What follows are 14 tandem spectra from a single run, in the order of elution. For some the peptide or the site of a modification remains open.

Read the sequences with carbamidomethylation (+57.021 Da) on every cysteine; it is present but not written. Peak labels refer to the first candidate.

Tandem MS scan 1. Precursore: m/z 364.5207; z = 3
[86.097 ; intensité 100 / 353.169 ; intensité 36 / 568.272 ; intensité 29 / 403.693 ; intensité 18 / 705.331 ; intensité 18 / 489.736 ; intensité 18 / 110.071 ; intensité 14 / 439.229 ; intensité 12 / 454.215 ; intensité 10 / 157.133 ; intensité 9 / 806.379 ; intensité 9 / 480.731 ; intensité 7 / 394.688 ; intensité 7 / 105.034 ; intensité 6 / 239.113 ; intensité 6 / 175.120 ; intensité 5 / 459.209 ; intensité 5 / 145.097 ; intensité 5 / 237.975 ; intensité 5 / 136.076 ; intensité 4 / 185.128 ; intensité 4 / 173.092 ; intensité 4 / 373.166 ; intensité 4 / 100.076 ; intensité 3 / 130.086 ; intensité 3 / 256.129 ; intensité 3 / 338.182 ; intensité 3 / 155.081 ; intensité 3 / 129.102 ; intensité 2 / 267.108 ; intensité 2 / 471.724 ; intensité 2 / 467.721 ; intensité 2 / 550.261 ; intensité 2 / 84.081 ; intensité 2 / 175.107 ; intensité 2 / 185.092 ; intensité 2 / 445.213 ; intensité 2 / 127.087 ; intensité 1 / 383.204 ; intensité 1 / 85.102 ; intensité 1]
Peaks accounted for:
86.097: immonium L/I
110.071: immonium H
136.076: immonium Y
145.097: internal-AT-CO
155.081: internal-AT-H2O
157.133: a2
173.092: internal-AT
175.120: y1
185.128: b2
239.113: internal-TH
267.108: internal-HE
338.182: y2
353.169: y5++
394.688: y6-H2O++
403.693: y6++
439.229: y3
445.213: y7-H2O++
454.215: y7++
480.731: y8-H2O++
489.736: y8++
550.261: y4-H2O
568.272: y4
705.331: y5
806.379: y6
Best hit: IATTHETYR 0.99

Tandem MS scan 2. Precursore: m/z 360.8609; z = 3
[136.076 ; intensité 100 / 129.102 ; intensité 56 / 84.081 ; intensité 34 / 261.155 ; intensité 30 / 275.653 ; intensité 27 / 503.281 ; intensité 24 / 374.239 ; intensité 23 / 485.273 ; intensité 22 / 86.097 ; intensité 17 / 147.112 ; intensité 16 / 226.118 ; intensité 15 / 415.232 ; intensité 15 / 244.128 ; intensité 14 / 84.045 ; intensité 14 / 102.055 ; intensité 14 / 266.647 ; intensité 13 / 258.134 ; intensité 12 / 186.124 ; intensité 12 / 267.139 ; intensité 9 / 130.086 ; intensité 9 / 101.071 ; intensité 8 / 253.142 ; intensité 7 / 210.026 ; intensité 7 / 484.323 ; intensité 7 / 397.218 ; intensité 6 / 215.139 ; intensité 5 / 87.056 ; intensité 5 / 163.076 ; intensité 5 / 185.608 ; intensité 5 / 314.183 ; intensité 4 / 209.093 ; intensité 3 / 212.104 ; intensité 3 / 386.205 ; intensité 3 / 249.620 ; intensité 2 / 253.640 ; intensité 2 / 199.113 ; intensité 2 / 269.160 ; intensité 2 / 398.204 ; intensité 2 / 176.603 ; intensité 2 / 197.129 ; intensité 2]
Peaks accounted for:
84.045: immonium E-H2O
84.081: immonium K-NH3
86.097: immonium L/I
87.056: immonium N
101.071: immonium Q
102.055: immonium E
129.102: y1-H2O
130.086: y1-NH3
136.076: immonium Y
147.112: y1
186.124: b2
199.113: b4-H2O++
244.128: y2-NH3
261.155: y2
314.183: b3
374.239: y3
397.218: b4-H2O
398.204: b4-NH3
415.232: b4
485.273: y4-H2O
503.281: y4
Best hit: GKQTYELNK 0.99

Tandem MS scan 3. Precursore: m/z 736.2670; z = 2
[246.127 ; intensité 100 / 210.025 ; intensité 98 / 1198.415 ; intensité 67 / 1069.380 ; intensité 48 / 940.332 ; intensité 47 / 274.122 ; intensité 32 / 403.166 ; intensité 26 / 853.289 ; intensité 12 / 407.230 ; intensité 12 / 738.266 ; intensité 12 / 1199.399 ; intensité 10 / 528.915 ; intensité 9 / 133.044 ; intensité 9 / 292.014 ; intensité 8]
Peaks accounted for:
133.044: a1
246.127: a2
274.122: b2
403.166: b3
738.266: y6
853.289: y7
940.332: y8
1069.380: y9
1198.415: y10
Best hit: CLEESDECCGGR 0.90

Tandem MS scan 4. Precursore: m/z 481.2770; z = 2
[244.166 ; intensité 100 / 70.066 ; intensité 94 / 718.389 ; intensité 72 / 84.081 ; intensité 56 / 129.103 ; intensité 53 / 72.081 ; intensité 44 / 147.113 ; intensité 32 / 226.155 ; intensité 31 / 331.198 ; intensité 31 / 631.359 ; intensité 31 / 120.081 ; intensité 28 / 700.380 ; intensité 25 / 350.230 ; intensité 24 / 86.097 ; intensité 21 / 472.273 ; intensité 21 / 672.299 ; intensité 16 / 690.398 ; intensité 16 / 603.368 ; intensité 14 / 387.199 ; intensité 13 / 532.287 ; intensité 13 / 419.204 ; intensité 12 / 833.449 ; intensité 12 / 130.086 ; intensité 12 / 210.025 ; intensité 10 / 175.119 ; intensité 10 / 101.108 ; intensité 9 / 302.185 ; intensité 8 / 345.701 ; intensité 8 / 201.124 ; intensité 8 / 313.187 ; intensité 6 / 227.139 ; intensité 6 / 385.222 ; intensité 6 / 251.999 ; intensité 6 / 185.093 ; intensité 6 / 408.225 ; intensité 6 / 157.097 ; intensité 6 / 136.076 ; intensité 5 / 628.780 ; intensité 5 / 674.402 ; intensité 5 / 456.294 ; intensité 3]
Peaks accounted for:
70.066: immonium P
72.081: immonium V
84.081: immonium K-NH3
86.097: immonium L/I
101.108: immonium K
120.081: immonium F
129.103: y1-H2O
130.086: y1-NH3
147.113: y1
157.097: internal-SP-CO
185.093: internal-SP
226.155: y2-H2O
227.139: y2-NH3
244.166: y2
313.187: y3-H2O
331.198: y3
350.230: y6++
385.222: internal-DRL
408.225: b7++
419.204: b3
456.294: internal-RLVS
472.273: precursor-H2O++
532.287: b4
631.359: b5
690.398: a6
700.380: b6-H2O
718.389: b6
Best hit: FDRLVSPK 0.99

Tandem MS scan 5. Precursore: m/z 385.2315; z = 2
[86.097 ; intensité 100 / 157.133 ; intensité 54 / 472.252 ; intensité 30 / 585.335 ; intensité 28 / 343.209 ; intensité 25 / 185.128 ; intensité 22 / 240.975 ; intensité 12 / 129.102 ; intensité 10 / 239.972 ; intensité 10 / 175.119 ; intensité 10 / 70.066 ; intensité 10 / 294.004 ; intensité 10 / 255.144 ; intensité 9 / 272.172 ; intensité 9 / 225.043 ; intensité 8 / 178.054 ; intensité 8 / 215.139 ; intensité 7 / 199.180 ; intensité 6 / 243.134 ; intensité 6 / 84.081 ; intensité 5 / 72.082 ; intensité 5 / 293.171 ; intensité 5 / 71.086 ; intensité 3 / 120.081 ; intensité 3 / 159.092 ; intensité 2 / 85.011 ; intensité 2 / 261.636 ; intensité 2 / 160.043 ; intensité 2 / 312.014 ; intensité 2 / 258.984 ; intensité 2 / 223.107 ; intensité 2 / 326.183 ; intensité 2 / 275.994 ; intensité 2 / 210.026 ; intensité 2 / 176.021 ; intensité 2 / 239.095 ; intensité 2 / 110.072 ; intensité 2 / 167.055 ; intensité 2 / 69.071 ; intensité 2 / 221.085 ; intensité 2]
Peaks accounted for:
70.066: immonium P
86.097: immonium L/I
157.133: a2
175.119: y1
185.128: b2
215.139: internal-IE-CO
243.134: internal-IE
255.144: y2-NH3
272.172: y2
293.171: y5++
326.183: y3-NH3
343.209: y3
472.252: y4
585.335: y5
Best hit: ALIEAPR 0.98

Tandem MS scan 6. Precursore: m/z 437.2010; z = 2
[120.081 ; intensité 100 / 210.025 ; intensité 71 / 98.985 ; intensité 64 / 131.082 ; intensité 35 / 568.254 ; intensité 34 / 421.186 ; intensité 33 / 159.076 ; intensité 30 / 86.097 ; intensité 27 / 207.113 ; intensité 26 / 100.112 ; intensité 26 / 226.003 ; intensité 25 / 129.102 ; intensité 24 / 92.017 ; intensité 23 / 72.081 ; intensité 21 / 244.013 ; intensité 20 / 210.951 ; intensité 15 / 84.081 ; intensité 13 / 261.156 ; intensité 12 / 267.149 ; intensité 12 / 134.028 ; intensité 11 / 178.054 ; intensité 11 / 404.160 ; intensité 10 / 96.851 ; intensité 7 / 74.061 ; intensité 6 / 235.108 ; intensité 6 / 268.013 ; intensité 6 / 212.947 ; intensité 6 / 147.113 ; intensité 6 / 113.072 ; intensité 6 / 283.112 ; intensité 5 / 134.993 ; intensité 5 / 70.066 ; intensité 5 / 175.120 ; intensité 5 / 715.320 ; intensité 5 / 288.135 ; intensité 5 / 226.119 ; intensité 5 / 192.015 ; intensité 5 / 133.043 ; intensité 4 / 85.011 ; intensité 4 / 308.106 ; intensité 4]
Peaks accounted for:
84.081: immonium K-NH3
120.081: immonium F
129.102: y1-H2O
131.082: a2
133.043: immonium C(cam)
147.113: y1
159.076: b2
261.156: y2
288.135: b3-H2O
404.160: y3-NH3
421.186: y3
568.254: y4
715.320: y5
Best hit: ASFFCNK 0.99

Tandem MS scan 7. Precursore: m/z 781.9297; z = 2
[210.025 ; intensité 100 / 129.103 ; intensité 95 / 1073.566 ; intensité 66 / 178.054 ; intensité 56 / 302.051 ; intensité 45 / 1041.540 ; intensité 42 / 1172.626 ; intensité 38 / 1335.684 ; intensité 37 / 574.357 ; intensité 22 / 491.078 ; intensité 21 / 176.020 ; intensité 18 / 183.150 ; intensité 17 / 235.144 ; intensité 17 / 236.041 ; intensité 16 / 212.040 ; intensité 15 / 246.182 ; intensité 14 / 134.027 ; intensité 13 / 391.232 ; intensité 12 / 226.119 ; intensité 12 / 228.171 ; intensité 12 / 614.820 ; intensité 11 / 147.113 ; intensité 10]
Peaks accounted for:
129.103: y1-H2O
147.113: y1
228.171: b2
246.182: y2
391.232: b3
574.357: y6
614.820: b12-H2O++
1073.566: y11
1172.626: y12
1335.684: y13
Best hit: KVYVGQAQDGISAVK 0.90

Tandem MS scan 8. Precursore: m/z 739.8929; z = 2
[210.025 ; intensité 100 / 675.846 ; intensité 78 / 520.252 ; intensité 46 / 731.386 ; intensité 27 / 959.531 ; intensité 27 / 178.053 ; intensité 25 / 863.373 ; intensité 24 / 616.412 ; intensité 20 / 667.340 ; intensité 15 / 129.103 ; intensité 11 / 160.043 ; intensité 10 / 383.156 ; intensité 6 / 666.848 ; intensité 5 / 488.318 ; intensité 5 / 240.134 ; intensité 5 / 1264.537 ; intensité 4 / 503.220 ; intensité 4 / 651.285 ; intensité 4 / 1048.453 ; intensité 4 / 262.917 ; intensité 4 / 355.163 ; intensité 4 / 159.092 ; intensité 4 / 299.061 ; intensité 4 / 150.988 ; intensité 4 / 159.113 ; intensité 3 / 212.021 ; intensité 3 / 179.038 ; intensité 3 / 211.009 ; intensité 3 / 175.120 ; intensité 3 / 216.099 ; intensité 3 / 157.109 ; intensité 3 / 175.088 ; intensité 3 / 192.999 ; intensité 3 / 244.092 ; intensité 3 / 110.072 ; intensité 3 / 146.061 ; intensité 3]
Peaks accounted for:
129.103: y1-H2O
503.220: b4-NH3
520.252: b4
616.412: y5
651.285: b5
666.848: b11++
731.386: precursor-NH3++
863.373: b7
959.531: y8
Best hit: RTFDMPDSLIRK 0.90

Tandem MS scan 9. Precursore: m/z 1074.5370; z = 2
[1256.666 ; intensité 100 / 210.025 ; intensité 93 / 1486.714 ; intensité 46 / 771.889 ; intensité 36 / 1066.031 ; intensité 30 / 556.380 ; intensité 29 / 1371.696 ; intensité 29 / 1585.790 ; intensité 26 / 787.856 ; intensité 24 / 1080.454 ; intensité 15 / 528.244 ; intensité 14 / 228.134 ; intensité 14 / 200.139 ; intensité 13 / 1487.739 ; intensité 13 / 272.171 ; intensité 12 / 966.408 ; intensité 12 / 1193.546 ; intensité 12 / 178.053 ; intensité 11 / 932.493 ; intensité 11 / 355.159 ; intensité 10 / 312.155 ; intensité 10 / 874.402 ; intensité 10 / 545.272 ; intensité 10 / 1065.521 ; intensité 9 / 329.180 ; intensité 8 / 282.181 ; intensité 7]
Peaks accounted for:
200.139: a2
228.134: b2
282.181: internal-PAL
312.155: b3-NH3
329.180: b3
545.272: b5-H2O
556.380: y5
874.402: b8-H2O
932.493: y8
1065.521: precursor-H2O++
1066.031: precursor-NH3++
1256.666: y11
1371.696: y12
1486.714: y13
1585.790: y14
Best hit: QVTSFVDDPNLSCEPALKK 0.90

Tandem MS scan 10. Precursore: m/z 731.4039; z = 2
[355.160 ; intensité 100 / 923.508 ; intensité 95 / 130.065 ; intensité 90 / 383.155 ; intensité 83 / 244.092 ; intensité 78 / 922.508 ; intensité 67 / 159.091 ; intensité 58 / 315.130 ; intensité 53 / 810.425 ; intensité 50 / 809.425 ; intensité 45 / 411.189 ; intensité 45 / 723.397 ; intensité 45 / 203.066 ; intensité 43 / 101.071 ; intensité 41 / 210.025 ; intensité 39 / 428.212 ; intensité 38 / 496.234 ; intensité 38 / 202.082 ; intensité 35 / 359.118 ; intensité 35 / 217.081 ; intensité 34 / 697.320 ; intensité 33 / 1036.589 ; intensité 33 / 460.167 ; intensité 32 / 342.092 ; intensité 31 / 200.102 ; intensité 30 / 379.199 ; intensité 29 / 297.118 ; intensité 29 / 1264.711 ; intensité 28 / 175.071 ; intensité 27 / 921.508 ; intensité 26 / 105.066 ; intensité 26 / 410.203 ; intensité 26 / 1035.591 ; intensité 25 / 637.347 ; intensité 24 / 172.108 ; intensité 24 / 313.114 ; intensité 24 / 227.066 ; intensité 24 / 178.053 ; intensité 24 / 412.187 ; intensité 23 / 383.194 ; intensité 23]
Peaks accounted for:
101.071: a1
172.108: a2
200.102: b2
297.118: b3-H2O
315.130: b3
379.199: y3
410.203: b4-H2O
411.189: b4-NH3
428.212: b4
637.347: b6-NH3
921.508: y9
Best hit: QADLILTAGTVTMK 0.90

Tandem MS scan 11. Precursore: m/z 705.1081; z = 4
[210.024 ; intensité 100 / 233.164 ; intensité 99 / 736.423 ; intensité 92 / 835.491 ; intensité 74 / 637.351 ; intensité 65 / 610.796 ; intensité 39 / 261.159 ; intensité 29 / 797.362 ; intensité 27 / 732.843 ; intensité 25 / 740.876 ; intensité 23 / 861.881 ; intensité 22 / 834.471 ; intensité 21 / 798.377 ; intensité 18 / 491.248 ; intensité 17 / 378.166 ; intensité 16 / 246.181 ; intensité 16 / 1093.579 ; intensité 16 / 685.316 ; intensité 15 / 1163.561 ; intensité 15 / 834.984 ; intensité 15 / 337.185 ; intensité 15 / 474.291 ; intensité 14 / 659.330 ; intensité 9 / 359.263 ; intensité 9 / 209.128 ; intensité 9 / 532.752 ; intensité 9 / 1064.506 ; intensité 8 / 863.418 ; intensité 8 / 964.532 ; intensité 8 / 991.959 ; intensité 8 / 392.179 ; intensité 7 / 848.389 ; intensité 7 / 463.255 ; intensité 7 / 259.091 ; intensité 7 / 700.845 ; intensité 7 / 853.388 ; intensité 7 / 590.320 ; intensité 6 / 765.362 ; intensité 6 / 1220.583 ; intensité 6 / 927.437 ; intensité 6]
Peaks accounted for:
233.164: a2
246.181: y2
259.091: internal-EE
261.159: b2
359.263: y3
378.166: internal-VYD
392.179: internal-YDL
474.291: y4
491.248: internal-EVVY
637.351: y5
685.316: internal-PTEKND
700.845: precursor-NH3++++
736.423: y6
740.876: b13++
835.491: y7
927.437: b16++
964.532: y8
991.959: b17++
1093.579: y9
1163.561: b20-H2O++
Best hit: FIPTEKNDIHEVGPM(+15.99)EEVVYDLVK 0.90

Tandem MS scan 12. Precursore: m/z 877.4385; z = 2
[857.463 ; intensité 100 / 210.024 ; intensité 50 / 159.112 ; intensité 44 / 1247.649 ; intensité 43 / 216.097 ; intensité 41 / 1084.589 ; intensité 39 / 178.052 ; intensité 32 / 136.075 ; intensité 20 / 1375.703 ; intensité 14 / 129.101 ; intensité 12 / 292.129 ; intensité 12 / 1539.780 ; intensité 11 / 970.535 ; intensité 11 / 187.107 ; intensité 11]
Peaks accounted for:
136.075: immonium Y
216.097: b2
292.129: internal-QY
857.463: y7
970.535: y8
1084.589: y9
1247.649: y10
1375.703: y11
Best hit: SQYQYNLPQISWAR 0.90

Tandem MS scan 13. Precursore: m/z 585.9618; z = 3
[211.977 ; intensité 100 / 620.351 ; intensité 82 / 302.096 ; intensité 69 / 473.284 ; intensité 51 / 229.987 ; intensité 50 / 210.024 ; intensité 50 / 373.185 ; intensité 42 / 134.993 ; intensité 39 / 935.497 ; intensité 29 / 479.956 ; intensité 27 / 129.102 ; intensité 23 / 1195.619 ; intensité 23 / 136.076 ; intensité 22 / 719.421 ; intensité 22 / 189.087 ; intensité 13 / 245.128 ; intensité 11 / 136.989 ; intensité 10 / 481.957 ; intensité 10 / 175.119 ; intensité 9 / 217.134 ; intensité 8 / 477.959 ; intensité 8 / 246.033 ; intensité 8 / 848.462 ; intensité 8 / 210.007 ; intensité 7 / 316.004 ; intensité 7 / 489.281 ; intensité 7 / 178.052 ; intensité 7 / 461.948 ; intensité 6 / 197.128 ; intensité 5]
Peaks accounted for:
136.076: immonium Y
175.119: y1
189.087: b2
373.185: internal-PFQ
473.284: y4
620.351: y5
719.421: y6
848.462: y7
935.497: y8
1195.619: y10
Best hit: STPFQPYSEVFGLQR 0.65; or STPFQPYSEVFGIQR 0.30

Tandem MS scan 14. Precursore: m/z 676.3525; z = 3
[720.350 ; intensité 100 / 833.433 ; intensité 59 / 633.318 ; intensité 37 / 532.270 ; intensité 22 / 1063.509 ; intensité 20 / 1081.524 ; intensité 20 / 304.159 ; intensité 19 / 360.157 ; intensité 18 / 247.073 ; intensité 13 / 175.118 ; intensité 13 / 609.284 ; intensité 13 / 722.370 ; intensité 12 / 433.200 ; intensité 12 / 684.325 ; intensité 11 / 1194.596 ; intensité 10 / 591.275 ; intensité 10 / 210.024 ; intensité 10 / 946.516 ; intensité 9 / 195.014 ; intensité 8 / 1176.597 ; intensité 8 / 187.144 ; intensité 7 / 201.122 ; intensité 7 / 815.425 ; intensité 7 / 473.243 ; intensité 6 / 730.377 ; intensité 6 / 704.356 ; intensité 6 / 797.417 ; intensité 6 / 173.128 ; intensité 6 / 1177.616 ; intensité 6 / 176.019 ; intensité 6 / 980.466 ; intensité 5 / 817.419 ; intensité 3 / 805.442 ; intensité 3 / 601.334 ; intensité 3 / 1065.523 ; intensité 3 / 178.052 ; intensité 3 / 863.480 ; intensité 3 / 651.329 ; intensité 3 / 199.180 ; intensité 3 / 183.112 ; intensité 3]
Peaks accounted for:
173.128: internal-LS-CO
175.118: y1
183.112: internal-LS-H2O
201.122: internal-LS
247.073: b2
304.159: y2
360.157: b3
433.200: y3
473.243: b4
532.270: y4
601.334: b5
633.318: y5
720.350: y6
730.377: b6
815.425: y7-H2O
833.433: y7
946.516: y8
980.466: b8
1063.509: b9-H2O
1081.524: b9
1176.597: b10-H2O
1194.596: b10
Best hit: MDLIKESYTILSTVEER 0.99

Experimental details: The sample was sourced from Arabidopsis thaliana. The study asks which proteins associate with the BPM substrate adaptors of CUL3-based E3 ubiquitin ligases that regulate the jasmonate transcription factors MYC2, MYC3 and MYC4. GFP-BPM6 complexes were immunoprecipitated from transgenic Arabidopsis seedlings with anti-GFP beads, with anti-HA beads as negative controls, in biological duplicates each split into three affinity purification replicates. Enzyme used for proteolysis: trypsin. Mass spectrometer: Q Exactive.